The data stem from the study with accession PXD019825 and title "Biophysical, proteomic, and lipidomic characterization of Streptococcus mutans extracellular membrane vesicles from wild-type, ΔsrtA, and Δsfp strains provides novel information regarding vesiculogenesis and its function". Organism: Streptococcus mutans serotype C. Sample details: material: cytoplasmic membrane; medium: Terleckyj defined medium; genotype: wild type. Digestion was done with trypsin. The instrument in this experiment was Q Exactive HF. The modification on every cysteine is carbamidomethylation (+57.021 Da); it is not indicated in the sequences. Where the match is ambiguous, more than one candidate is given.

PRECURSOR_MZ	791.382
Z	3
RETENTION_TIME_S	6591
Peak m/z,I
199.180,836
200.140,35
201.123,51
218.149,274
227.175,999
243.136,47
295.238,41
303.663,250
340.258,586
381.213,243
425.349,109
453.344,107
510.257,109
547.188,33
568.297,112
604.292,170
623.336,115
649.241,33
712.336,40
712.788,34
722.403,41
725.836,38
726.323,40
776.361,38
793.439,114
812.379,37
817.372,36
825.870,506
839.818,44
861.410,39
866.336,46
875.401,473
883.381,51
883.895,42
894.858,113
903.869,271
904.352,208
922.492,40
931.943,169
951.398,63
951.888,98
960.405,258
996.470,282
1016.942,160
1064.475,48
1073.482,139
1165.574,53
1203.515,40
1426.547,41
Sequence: LLILEELCKSDYPSEEDYR
Confidence: 0.60
Not ruled out: something else, probability 0.40
Marked peaks: 227.175 (b2), 199.180 (a2), 340.258 (b3), 960.405 (y15 2+), 1016.942 (y16 2+), 1073.482 (y17 2+), 425.349 (a4), 453.344 (b4), 951.888 (y15-NH3 2+), 951.398 (y15-H2O 2+), 1064.475 (y17-H2O 2+), 243.136 (int(LE))